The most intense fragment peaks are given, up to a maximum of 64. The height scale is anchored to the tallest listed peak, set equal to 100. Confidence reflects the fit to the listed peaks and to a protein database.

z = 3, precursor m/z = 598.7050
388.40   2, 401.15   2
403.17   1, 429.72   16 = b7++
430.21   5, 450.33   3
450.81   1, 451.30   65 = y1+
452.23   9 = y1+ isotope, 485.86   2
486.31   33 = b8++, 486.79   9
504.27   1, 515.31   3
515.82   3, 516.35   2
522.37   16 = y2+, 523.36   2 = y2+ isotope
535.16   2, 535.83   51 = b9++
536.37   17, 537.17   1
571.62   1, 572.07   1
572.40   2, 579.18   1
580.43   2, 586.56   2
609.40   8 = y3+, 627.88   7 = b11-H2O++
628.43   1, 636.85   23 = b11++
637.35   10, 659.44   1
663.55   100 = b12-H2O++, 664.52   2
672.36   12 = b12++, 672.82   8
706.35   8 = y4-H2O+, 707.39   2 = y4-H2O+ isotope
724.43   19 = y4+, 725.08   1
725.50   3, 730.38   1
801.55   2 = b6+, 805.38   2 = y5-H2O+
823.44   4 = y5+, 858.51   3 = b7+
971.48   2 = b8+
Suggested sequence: (tmtpro)-VLAAAAGLVDSAK(tmtpro)
Posterior probability: 99%
PTMs: a TMTpro tag on the N-terminus and a TMTpro tag on K13; Formula: C68[13C]14H142N16[15N]4O23; Monoisotopic mass: 1793.0908 Da; Mass error: +1.3 ppm; Explained intensity: 81%; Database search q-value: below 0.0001; Protein: Alanine--tRNA ligase (alaS, A0A291Q3J4); Organism: Streptomyces formicae; Residues whose order the peaks leave open: V1-A6

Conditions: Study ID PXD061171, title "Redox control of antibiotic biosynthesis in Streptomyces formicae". The biological source of the sample is Streptomyces formicae. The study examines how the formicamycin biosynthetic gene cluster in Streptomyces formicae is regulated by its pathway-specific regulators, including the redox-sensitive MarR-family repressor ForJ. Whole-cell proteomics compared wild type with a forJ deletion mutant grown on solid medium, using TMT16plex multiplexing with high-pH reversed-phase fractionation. Peptides were produced with trypsin as the protease. Precursors were fragmented using CID; instrument: Orbitrap Eclipse. Fragment tolerance: 0.5 m/z.